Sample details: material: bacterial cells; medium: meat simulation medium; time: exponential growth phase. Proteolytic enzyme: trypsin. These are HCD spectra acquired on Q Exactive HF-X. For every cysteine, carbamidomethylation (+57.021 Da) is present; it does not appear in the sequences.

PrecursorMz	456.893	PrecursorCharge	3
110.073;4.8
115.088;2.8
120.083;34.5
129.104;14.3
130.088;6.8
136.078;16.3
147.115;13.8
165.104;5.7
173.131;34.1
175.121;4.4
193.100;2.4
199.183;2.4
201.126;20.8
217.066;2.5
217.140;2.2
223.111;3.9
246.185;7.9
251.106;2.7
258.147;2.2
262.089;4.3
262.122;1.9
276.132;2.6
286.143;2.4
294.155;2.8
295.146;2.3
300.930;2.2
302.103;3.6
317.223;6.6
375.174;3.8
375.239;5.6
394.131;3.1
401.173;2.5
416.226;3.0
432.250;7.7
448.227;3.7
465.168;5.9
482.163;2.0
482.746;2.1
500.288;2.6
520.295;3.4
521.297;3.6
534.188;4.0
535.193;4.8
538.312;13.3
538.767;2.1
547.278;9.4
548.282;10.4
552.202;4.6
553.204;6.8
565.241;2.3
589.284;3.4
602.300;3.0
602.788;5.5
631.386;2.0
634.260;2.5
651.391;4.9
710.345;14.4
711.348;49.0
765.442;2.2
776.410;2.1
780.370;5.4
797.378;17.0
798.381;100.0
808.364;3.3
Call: FQESDMNKIEK
Conf.: 90%
Formula: C58H93N15O21S | Theoretical neutral mass: 1367.6391 Da | Explained intensity: 13% | Source protein: Zinc ribbon domain-containing protein (RAK27_10300, A0AAW9JU52) | Location: 60-70 | Species: Carnobacterium maltaromaticum | Precursor neutral mass: 1367.657 Da | Order not fixed by the main ion series: F1-Q2, S4-M6, N7-E10
Peak labels:
120.083,Imm-F
130.088,y1-NH3
147.115,y1
258.147,y2-H2O
276.132,b2
482.746,y8 2+
602.788,y10-NH3 2+
631.386,y5